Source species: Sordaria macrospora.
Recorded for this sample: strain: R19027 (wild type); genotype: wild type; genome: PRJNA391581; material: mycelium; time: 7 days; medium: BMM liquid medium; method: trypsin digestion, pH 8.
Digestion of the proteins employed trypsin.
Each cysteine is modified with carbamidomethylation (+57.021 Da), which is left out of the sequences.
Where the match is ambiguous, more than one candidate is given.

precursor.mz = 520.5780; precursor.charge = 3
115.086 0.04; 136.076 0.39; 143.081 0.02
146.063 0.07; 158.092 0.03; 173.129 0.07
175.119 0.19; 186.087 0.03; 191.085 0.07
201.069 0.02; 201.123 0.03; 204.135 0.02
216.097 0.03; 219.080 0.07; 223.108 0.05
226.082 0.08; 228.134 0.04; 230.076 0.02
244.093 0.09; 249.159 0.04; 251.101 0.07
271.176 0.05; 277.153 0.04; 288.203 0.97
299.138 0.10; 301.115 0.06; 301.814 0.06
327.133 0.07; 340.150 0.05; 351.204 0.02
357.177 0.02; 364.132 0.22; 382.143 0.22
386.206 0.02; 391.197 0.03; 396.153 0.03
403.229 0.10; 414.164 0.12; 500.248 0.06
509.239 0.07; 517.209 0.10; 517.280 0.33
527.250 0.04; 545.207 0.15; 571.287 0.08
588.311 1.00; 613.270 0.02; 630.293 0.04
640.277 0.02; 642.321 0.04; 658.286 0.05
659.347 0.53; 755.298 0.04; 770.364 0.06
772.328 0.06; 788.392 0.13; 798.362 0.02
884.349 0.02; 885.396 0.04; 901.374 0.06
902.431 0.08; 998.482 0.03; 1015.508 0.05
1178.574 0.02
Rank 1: MSYYLNEAANDLR, 0.99
Calculated monoisotopic mass: 1558.7086 Da
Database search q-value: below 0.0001
From protein: Carnitine O-acetyltransferase, mitochondrial (SMACR_01845, A0A8S9A5W8)
Protein's organism: Sordaria macrospora
Neutral mass: 1558.712 Da
Identified fragments: internal AA-CO (115.086); Imm-Y (136.076); internal AA (143.081); y1-NH3 (158.092); y1 (175.119); internal AN (186.087); a2 (191.085); b2-H2O (201.069); internal NE-CO (216.097); b2 (219.080); internal SY-CO (223.108); internal NE-H2O (226.082); internal LN (228.134); internal ND (230.076); internal NE (244.093); internal YL-CO (249.159); internal SY (251.101); y2-NH3 (271.176); internal YL (277.153); y2 (288.203); internal YY-CO (299.138); internal AND (301.115); internal YY (327.133); internal LNE (357.177); b3-H2O (364.132); b3 (382.143); y3-NH3 (386.206); internal YLN (391.197); internal SYY-H2O (396.153); y3 (403.229); internal SYY (414.164); y4-NH3 (500.248); a4 (517.209); y4 (517.280); internal SYYL (527.250); b4 (545.207); y5-NH3 (571.287); y5 (588.311); a5 (630.293); b5-H2O (640.277); y6-NH3 (642.321); b5 (658.286); y6 (659.347); b6-NH3 (755.298); b6 (772.328); y7 (788.392); b7-NH3 (884.349); y8-NH3 (885.396); b7 (901.374); y8 (902.431); y9-NH3 (998.482); y9 (1015.508); y10 (1178.574)